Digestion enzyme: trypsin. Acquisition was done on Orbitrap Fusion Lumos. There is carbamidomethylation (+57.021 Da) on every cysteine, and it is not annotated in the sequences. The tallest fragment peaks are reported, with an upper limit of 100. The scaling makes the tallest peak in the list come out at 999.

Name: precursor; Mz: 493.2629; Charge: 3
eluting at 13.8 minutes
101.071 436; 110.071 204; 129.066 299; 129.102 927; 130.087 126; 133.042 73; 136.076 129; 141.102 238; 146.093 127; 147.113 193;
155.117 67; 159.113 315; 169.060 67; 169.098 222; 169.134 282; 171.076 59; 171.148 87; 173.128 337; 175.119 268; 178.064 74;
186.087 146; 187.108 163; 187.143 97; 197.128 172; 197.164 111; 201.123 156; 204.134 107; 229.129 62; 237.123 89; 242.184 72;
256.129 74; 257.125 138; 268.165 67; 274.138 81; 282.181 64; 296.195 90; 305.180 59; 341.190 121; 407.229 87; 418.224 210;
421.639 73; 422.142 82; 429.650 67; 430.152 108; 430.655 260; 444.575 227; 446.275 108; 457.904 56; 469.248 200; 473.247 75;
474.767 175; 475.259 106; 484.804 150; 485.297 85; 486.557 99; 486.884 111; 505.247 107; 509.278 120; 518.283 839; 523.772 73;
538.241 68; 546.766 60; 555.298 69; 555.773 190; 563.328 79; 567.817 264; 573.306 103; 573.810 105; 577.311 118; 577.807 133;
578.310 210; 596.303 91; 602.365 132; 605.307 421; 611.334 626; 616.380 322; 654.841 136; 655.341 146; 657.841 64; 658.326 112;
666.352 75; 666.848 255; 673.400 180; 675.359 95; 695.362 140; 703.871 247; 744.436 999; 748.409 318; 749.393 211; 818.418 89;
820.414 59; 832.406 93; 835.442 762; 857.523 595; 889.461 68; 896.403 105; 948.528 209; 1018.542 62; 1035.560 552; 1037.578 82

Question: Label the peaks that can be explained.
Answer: 147.113 [y1], 407.229 [y3], 563.328 [y4], 748.409 [y6], 835.442 [y7], 418.224 [y7(2+)], 948.528 [y8], 474.767 [y8(2+)], 1035.560 [y9], 518.283 [y9(2+)], 567.817 [y10(2+)], 611.334 [y11(2+)], 675.359 [y12(2+)], 703.871 [y13(2+)], 129.066 [b2], 257.125 [b3], 129.102 [y1-18], 130.087 [y1-17], 818.418 [y7-17], 1018.542 [y9-17], 509.278 [y9-18(2+)], 666.848 [y12-17(2+)], 695.362 [y13-17(2+)], 101.071 [a2], 229.129 [a3], 256.129 [int SVS-18], 274.138 [int SVS], 136.076 [immonium Y]

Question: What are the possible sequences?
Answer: AGQSVSLSGQRPYK - 0.99